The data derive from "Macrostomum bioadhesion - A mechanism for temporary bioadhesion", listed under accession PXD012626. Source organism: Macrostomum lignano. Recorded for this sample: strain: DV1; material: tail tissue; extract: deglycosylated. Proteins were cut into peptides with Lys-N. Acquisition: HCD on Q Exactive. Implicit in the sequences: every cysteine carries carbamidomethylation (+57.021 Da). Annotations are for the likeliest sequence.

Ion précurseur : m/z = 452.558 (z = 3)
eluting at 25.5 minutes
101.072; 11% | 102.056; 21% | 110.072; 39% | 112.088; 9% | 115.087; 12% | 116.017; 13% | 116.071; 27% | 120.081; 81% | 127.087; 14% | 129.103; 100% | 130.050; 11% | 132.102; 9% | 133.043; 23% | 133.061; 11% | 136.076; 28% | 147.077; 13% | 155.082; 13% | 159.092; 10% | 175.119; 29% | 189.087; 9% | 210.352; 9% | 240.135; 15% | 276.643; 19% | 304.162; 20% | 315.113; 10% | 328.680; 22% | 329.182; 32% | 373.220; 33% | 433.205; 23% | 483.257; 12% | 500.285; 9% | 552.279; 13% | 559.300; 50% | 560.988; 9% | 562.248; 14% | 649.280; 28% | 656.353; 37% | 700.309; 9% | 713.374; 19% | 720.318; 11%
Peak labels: 102.06 is imm. E | 112.09 is imm. R-NH3 | 116.07 is y1 | 133.04 is imm. C(cam) | 159.09 is imm. W | 240.14 is b2-H2O | 315.11 is PGC internal | 328.68 is y5^2 | 329.18 is b3 | 373.22 is y3 | 483.26 is b5 | 559.30 is y4 | 656.35 is y5 | 700.31 is b7 | 713.37 is y6
Sequence: KEAPGCGPWTRP
Conf.: 0.99
Molecular formula: C59H90N18O17S; Intensity explained: 37%; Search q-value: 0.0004; Order not fixed by the main ion series: K1-A3, P4-G5, T10-R11